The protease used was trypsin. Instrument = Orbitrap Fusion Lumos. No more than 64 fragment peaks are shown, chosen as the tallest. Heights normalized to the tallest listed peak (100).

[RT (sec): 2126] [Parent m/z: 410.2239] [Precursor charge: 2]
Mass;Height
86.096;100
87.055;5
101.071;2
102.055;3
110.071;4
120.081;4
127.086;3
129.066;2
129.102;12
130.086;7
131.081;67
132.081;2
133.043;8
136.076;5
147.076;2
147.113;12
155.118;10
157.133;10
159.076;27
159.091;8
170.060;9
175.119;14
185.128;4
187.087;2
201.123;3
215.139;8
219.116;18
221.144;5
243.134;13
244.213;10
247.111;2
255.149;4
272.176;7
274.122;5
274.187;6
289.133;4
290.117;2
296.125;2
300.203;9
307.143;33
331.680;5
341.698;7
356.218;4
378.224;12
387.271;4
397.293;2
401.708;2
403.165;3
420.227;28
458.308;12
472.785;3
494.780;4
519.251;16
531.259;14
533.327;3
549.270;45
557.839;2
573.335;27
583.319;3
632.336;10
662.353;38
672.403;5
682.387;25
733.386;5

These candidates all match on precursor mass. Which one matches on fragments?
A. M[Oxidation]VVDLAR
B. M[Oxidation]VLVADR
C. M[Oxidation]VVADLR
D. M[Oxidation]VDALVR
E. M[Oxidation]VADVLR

Candidate D.

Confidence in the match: secure
Peak labels:
- 86.096: immonium L/I
- 175.119: y1
- 219.116: a2
- 221.144: y4-NH3++
- 247.111: b2
- 274.187: y2
- 378.224: precursor-CH4SO++
- 387.271: y3
- 401.708: precursor-NH3++
- 458.308: y4
- 573.335: y5
- 672.403: y6